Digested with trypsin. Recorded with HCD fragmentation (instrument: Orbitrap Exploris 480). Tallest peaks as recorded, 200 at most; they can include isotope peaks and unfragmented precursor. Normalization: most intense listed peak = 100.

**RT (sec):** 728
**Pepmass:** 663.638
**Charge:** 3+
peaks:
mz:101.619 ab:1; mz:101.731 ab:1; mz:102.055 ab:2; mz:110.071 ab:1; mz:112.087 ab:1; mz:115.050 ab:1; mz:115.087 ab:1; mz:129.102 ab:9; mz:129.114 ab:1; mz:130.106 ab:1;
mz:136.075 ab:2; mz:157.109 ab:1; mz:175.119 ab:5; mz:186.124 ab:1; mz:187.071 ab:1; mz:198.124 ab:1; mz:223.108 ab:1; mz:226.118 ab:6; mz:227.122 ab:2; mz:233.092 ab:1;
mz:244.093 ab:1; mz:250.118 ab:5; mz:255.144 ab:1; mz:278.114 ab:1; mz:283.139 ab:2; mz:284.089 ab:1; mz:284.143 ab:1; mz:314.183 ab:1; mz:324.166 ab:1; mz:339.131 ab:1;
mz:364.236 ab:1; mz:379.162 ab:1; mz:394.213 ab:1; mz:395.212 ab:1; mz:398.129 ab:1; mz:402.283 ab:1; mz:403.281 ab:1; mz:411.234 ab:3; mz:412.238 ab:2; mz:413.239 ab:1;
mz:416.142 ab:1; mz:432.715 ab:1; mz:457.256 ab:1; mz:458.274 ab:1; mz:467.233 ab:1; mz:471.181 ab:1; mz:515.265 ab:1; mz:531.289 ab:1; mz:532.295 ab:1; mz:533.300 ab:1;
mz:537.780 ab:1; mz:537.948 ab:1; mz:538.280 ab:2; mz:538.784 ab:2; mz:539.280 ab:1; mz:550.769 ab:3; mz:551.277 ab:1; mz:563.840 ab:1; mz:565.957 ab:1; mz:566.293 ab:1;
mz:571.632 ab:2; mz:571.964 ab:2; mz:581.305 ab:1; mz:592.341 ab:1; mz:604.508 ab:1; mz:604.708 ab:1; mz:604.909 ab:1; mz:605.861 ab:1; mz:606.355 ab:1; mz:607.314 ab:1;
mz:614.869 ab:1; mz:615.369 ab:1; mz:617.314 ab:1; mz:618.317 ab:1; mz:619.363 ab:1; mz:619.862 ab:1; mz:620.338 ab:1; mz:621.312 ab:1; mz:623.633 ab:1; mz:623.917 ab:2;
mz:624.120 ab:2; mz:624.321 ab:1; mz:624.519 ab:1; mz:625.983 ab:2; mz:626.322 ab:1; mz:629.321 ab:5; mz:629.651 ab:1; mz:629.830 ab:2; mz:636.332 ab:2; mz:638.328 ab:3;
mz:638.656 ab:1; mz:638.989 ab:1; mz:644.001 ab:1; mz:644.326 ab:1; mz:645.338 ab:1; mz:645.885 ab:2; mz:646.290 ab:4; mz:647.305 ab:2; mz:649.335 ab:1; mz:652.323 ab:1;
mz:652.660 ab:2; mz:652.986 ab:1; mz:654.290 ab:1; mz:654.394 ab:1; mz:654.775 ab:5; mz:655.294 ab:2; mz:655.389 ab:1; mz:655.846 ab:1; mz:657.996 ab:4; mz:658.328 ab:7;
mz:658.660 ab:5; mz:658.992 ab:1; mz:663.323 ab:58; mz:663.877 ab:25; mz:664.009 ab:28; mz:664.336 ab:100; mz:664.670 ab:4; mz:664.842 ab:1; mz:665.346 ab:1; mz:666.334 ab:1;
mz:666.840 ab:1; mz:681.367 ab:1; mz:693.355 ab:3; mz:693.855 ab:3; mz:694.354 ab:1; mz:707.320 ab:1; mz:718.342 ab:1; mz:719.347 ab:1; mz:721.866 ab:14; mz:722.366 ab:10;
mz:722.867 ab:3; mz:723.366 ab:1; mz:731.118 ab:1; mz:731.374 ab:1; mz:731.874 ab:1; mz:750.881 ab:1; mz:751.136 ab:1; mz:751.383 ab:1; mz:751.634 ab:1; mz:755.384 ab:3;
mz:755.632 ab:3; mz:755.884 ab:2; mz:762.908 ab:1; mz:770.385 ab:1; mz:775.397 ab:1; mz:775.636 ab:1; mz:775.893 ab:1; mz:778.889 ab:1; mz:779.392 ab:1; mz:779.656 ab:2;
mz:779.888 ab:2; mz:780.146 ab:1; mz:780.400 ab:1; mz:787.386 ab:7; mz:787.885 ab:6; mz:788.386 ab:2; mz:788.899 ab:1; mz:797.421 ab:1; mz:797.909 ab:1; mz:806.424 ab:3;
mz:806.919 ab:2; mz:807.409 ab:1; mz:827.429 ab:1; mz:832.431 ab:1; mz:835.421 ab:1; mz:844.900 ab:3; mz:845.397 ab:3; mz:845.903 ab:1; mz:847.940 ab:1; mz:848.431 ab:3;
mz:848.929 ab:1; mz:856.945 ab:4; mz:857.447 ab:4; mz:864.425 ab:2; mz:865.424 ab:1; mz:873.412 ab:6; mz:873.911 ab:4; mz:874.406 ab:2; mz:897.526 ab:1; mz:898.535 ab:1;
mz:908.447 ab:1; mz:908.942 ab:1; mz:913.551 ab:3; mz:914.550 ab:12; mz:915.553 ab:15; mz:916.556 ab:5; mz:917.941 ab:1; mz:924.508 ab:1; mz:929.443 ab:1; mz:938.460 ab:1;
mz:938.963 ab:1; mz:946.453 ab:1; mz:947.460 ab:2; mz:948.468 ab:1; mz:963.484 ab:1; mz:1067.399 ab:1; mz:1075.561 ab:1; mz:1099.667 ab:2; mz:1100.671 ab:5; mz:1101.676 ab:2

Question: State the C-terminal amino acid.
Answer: Arginine (R)

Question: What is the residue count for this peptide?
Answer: It has 19 residues.

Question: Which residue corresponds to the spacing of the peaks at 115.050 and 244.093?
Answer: With a residue mass of 129.043, glutamate (E) matches the gap of 129.043.

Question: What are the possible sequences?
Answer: GGEGDMGGAPRQQYQNAPR, 99%

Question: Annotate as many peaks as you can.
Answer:
Imm-E	102.06
Imm-R-NH3	112.09
b2	115.05
Imm-R	129.11
Imm-Y	136.08
y1-H2O	157.11
y1	175.12
int GAP	226.12
int GAP isotope	227.12
b3	244.09
y2-NH3	255.14
int NAP	283.14
int NAP isotope	284.14
b5-H2O	398.13
b5	416.14
y4	457.26
y10(2+)	629.32
y12(2+)	693.36
y12(2+) isotope	693.86
y12(2+) 2nd isotope	694.35
y13(2+)	721.87
y13(2+) isotope	722.37
y13(2+) 2nd isotope	722.87
y13(2+) 3rd isotope	723.37
y14(2+)	787.39
y14(2+) isotope	787.89
y14(2+) 2nd isotope	788.39
y15(2+)	844.90
y15(2+) isotope	845.40
y15(2+) 2nd isotope	845.90
y16(2+)	873.41
y16(2+) isotope	873.91
y16(2+) 2nd isotope	874.41

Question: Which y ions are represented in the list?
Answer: y1, y4, y10, y12, y13, y14, y15 and y16.

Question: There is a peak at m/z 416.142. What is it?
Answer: The signal at m/z 416.142 is annotated b5: the first 5 residues (GGEGD), charge 1+.

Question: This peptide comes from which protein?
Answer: Single-stranded DNA-binding protein (Amuc_1863, B2UN66), residues 111 to 129.

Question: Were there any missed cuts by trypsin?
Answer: 1 skipped, after R11.